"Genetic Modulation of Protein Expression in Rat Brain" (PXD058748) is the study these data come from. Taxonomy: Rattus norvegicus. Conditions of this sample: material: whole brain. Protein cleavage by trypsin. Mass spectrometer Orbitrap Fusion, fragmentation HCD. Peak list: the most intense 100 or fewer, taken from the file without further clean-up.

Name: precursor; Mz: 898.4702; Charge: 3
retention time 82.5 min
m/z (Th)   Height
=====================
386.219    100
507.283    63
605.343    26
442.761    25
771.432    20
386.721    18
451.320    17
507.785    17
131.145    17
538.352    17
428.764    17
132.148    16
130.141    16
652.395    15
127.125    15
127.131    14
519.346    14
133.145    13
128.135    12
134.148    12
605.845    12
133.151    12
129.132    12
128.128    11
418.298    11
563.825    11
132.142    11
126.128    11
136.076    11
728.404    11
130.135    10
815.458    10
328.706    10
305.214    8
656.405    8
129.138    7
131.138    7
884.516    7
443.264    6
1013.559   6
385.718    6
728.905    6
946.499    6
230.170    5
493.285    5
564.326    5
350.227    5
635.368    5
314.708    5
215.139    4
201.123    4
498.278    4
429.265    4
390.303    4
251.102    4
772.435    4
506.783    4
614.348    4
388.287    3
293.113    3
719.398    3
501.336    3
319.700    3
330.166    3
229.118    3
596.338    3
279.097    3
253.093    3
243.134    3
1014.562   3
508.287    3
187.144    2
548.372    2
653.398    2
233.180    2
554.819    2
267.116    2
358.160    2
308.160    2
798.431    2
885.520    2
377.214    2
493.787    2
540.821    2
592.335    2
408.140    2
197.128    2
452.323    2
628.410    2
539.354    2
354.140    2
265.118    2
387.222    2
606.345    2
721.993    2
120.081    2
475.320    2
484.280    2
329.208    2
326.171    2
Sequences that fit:
- (tmtpro)-LTHDIELTLDYEMYNSK(tmtpro) (99%)
Monoisotopic mass: 2692.3915 Da; Mass error: -1.0 ppm; Matched intensity: 90%; Bond coverage: 14 of 16; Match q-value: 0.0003; Protein match: Transferrin receptor protein 1 (Tfrc, Q99376); Taxon: Rattus norvegicus; Order taken from the database: L9-D10, Y11-E12
What each peak is: y1 +K(tmtpro) at 451.320, y2 +S at 538.352, y3 +N at 652.395, y4 +Y at 815.458, y5 +M at 946.499, b1 +(tmtpro)-L at 418.298, b2 +T at 519.346, b3 +H at 656.405, b3++ at 328.706, b4 +D at 771.432, b4++ at 386.219, b5 +I at 884.516, b5++ at 442.761, b6 +E at 1013.559, b6++ at 507.283, b7++ +L at 563.825, b8++ +T at 614.348, b10++ +LD at 728.404, y3-NH3 at 635.368, y4-NH3 at 798.431, b2-H2O at 501.336, b3-H2O++ at 319.700, b4-H2O++ at 377.214, b6-H2O++ at 498.278, b7-H2O++ at 554.819, b8-H2O++ at 605.343, b10-H2O++ at 719.398, a1 at 390.303, a3 at 628.410, internal LT-CO at 187.144, internal LT-H2O at 197.128, internal DI-CO at 201.123, internal LT at 215.139, internal DI at 229.118, internal IE at 243.134, internal DY-CO at 251.102, internal HD at 253.093, internal YE-CO at 265.118, internal DY at 279.097, internal YE at 293.113, internal TLD at 330.166, internal THD at 354.140, internal DIE at 358.160, internal DYE at 408.140, imm(Y) at 136.076, tag ion at 305.214, reporter at 126.128, reporter at 127.125, reporter at 127.131, reporter at 128.128, reporter at 128.135, reporter at 129.132, reporter at 129.138, reporter at 130.135, reporter at 130.141, reporter at 131.138, reporter at 131.145, reporter at 132.142, reporter at 132.148, reporter at 133.145, reporter at 133.151, reporter at 134.148, b3++ 13C at 329.208, b4++ 13C at 386.721, b4++ 13C2 at 387.222, b5++ 13C at 443.264, y1 13C at 452.323, b6++ 13C at 507.785, b6++ 13C2 at 508.287, y2 13C at 539.354, b7++ 13C at 564.326, b8-H2O++ 13C at 605.845, b8-H2O++ 13C2 at 606.345, y3 13C at 653.398, b10++ 13C at 728.905, b4 13C at 772.435, b5 13C at 885.520, b6 13C at 1014.562